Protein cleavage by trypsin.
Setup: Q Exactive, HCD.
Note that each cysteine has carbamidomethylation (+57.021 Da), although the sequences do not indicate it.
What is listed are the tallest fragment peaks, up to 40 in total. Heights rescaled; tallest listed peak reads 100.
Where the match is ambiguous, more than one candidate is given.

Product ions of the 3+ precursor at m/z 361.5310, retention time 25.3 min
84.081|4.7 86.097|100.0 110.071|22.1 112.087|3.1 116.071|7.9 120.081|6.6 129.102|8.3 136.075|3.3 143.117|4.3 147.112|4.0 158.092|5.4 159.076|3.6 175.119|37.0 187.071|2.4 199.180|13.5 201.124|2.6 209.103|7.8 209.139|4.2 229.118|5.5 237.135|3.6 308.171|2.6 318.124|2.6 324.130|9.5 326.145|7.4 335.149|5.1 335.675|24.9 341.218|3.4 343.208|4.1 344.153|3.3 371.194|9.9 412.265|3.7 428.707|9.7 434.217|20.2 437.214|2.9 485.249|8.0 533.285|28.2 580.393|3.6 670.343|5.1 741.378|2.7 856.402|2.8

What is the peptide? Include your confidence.
LLDAHVVCR
Probability: 0.99

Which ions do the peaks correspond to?
imm L/I at 86.10, y1 at 175.12, y4 at 533.29, y5(2+) at 335.68, imm H at 110.07, y3 at 434.22, a2 at 199.18, y6(2+) at 371.19, y7(2+) at 428.71, int(DAH) at 324.13, y8(2+) at 485.25, int(AH) at 209.10, int(LD) at 229.12, y1-17 at 158.09, y5 at 670.34, y2 at 335.15, int(HV-28) at 209.14, int(HV) at 237.14, int(DA-28) at 159.08, imm R-17 at 112.09, int(LDAH) at 437.21, y7 at 856.40, y6 at 741.38, y2-17 at 318.12, int(AHV) at 308.17, int(LD-28) at 201.12, int(DA) at 187.07